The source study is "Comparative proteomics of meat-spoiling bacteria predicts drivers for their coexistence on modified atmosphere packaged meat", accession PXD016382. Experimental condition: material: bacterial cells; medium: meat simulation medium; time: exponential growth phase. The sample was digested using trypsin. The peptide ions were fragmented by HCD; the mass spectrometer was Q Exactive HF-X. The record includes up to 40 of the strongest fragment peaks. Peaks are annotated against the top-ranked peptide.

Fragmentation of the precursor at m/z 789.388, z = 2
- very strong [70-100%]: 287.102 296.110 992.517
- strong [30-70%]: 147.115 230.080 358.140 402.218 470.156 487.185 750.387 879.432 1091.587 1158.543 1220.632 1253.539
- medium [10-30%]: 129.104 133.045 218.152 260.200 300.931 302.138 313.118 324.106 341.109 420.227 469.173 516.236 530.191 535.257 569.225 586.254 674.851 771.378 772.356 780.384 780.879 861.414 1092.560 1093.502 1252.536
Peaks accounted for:
129.104,y1-H2O+
147.115,y1+
218.152,y2+
230.080,b2+
287.102,b3+
341.109,b4-NH3+
358.140,b4+
402.218,y3-H2O+
420.227,y3+
469.173,b5-H2O+
470.156,b5-NH3+
487.185,b5+
535.257,y4+
569.225,b6-NH3+
586.254,b6+
674.851,y12++
750.387,y6+
780.384,precursor-H2O++
780.879,precursor-NH3++
861.414,y7-H2O+
879.432,y7+
992.517,y8+
1091.587,y9+
1158.543,b11+
1220.632,y10+
Proposed peptides:
  DNGAEVIESKDW[Oxidation]AK, 90%
Modifications: oxidation on W12 | Elemental formula: C67H104N18O26 | Monoisotopic mass: 1576.7369 Da | Share of listed intensity explained: 70% | Protein: Small ribosomal subunit protein bS6 (rpsF, A0A2R8A4M3) | Position in protein: 35-48 | Species: Carnobacterium divergens | Precursor neutral mass: 1576.761 Da | Order taken from the database: D1-N2, S9-K10